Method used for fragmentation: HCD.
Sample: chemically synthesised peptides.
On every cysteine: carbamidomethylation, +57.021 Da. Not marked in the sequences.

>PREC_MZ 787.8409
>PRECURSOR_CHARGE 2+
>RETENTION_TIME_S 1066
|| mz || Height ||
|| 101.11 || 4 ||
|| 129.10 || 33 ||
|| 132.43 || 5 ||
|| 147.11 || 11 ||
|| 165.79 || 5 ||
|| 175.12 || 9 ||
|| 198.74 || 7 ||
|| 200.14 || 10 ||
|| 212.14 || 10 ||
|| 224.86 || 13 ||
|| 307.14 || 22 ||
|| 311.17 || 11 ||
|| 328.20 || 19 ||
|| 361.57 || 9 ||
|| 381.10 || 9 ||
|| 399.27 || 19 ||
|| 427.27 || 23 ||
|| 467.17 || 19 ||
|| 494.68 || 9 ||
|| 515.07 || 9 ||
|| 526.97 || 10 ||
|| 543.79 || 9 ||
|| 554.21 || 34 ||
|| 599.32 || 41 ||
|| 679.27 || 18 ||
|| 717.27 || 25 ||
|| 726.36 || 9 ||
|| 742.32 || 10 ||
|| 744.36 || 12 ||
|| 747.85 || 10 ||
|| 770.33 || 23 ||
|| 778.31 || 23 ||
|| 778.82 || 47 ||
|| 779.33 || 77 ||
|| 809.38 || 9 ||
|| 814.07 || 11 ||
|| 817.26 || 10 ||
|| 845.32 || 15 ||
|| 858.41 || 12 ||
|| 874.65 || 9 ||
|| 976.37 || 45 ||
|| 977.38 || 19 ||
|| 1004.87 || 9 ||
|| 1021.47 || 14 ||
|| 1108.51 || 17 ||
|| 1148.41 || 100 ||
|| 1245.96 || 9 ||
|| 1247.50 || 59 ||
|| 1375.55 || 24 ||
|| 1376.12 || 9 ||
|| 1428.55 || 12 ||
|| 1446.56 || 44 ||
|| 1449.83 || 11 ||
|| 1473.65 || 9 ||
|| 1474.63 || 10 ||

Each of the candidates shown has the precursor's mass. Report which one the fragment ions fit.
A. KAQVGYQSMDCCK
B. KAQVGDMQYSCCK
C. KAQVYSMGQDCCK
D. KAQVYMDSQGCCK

B

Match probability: 0.99
Ion assignments: a1 101.11, y1-H2O 129.10, y1 147.11, b2 200.14, y2 307.14, b3-NH3 311.17, b3 328.20, a4 399.27, b4 427.27, y3 467.17, y4 554.21, b6 599.32, y11-H2O^2 679.27, y5 717.27, prec-H2O^2 778.82, prec-NH3^2 779.33, y6 845.32, b8 858.41, y7 976.37, b9 1021.47, b10 1108.51, y9 1148.41, y10 1247.50, y11 1375.55, b12 1428.55, y12 1446.56